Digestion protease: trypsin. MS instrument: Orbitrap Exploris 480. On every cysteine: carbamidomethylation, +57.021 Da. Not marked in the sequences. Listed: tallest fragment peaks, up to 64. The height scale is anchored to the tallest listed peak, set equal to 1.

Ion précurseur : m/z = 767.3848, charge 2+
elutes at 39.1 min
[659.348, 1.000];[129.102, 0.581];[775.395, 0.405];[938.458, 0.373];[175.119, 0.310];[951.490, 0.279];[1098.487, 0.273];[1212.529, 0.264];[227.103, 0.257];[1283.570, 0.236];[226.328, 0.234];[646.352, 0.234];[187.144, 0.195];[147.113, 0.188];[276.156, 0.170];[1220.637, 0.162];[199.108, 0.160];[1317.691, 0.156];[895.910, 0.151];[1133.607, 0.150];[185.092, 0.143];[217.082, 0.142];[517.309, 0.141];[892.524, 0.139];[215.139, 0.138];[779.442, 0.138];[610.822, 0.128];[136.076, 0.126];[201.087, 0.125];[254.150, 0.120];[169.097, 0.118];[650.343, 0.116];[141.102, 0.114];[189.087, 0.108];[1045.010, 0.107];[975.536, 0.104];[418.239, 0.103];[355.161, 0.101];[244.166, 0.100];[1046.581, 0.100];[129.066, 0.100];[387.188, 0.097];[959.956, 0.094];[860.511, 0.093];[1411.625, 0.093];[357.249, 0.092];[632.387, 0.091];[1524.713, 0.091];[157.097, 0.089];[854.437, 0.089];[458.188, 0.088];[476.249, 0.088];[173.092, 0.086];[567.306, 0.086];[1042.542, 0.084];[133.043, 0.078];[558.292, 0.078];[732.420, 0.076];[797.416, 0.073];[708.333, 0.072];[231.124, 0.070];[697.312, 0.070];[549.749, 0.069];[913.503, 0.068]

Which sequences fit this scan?
TDPSSADKTLLEEK, confident

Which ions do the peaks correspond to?
  129.102 y1-H2O+
  147.113 y1+
  189.087 a2+
  217.082 b2+
  276.156 y2+
  387.188 y3-H2O+
  458.188 internal PSSAD
  567.306 y10++
  610.822 y11++
  650.343 y12-H2O++
  659.348 y12++
  732.420 y6+
  860.511 y7+
  975.536 y8+
  1046.581 y9+
  1133.607 y10+
  1220.637 y11+
  1317.691 y12+